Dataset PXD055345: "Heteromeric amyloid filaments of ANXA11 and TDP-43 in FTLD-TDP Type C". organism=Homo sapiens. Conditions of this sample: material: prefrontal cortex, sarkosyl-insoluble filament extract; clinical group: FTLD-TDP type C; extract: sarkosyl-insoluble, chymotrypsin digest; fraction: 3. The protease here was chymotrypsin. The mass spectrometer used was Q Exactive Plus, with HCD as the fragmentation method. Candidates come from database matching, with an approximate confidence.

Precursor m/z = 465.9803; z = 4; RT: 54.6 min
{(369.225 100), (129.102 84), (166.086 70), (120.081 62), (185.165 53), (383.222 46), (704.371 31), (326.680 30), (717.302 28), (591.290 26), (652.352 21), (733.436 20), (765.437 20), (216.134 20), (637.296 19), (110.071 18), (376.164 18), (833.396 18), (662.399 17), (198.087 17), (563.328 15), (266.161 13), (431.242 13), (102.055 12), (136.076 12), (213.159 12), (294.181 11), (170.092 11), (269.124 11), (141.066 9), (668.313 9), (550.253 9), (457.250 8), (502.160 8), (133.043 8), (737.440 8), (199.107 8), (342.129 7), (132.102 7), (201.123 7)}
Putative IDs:
- VLSKC(cam)PEDVELC(cam)HKF	confident
Modifications: carbamidomethylation on C5 and carbamidomethylation on C12
Formula: C81H129N21O25S2
Mass error: +0.6 ppm
Intensity explained: 37%
Backbone bonds with an ion: 6 of 14
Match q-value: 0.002
Source protein: Asparaginyl-tRNA synthetase (NARS2, Q96I59)
Precursor neutral mass: 1859.892 Da
Cleavage: one end was not made by the enzyme
Fragment annotation:
- 102.055: immonium E
- 110.071: immonium H
- 120.081: immonium F
- 133.043: immonium C(cam)
- 166.086: y1
- 185.165: a2
- 213.159: b2
- 294.181: y2
- 342.129: int(PED)
- 376.164: int(SKC(cam))
- 431.242: y3
- 502.160: int(C(cam)PED)
- 550.253: y13+++
- 637.296: y10++
- 833.396: y6